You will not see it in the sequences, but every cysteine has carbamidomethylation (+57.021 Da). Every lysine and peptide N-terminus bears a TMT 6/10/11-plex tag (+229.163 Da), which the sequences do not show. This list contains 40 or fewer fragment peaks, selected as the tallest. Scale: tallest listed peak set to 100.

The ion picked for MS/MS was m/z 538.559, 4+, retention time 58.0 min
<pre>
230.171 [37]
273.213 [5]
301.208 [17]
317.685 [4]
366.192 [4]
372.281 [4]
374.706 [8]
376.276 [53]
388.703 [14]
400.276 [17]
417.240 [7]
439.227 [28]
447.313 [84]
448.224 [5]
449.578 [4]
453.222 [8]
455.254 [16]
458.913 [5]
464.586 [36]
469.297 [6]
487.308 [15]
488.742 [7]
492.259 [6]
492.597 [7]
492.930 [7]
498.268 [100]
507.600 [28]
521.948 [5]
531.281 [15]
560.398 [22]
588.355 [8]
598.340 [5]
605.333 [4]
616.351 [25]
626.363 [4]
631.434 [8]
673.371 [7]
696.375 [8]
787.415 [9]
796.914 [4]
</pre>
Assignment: AVSEGNLLLLNEALAK plus a calcium ion in place of two protons (+37.947 Da), site not determined
Conf.: 0.90
Protein: PCI domain-containing protein 2 (Pcid2, Q8BFV2)
Location: 285-300
Organism: Mus musculus
Fragment matches: 230.171 (tag ion); 273.213 (a1); 301.208 (b1); 372.281 (a2); 376.276 (y1); 400.276 (b2); 447.313 (y2); 448.224 (y6-NH3++); 469.297 (b3-H2O); 487.308 (b3); 560.398 (y3); 588.355 (a4); 598.340 (b4-H2O); 616.351 (b4); 626.363 (y9++); 631.434 (y4); 673.371 (b5); 787.415 (b6)

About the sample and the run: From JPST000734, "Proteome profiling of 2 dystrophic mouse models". The sample derives from Mus musculus. Proteins were cut into peptides with trypsin. Note that the data were acquired on Q Exactive with HCD fragmentation.